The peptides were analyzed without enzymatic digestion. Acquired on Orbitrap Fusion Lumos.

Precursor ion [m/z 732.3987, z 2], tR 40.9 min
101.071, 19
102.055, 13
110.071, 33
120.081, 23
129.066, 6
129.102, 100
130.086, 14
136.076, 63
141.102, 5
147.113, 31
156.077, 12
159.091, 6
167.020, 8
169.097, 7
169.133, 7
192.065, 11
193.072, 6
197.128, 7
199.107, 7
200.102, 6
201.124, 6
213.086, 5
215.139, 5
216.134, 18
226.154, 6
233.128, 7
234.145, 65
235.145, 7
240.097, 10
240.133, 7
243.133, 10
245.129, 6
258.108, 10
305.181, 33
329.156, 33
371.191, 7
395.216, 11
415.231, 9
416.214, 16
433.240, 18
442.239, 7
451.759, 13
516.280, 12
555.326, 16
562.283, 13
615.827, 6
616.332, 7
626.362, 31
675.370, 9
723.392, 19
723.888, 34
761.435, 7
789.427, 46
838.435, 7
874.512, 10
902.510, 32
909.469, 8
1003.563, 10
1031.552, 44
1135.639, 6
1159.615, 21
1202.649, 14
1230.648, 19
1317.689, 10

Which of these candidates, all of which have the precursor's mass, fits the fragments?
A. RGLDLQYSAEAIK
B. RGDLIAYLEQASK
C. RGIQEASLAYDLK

B

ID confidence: 0.99
Peak assignments: 129.10 [y(1)-H2O] | 234.15 [y(2)] | 136.08 [immonium Y] | 789.43 [b(7)] | 1031.55 [b(9)] | 723.89 [p-NH3^2] | 305.18 [y(3)] | 329.16 [b(3)] | 902.51 [b(8)] | 147.11 [y(1)] | 626.36 [b(6)] | 1159.62 [b(10)] | 1230.65 [b(11)] | 723.39 [p-H2O^2] | 101.07 [immonium Q] | 433.24 [y(4)] | 216.13 [y(2)-H2O] | 555.33 [b(5)] | 416.21 [y(4)-NH3] | 1202.65 [a(11)] | 130.09 [y(1)-NH3] | 451.76 [b(8)^2] | 562.28 [y(5)] | 102.06 [immonium E] | 516.28 [b(9)^2] | 395.22 [b(7)^2] | 258.11 [internal-EQ] | 240.10 [internal-EQ-H2O] | 874.51 [a(8)] | 1317.69 [b(12)] | 1003.56 [a(9)] | 243.13 [internal-LE] | 675.37 [y(6)] | 415.23 [y(4)-H2O] | 909.47 [y(8)] | 616.33 [b(11)^2 13C] | 838.44 [y(7)] | 442.24 [b(4)] | 761.44 [a(7)] | 371.19 [internal-LEQ] | 200.10 [internal-QA] | 615.83 [b(11)^2] | 1135.64 [y(10)] | 215.14 [internal-LE-CO]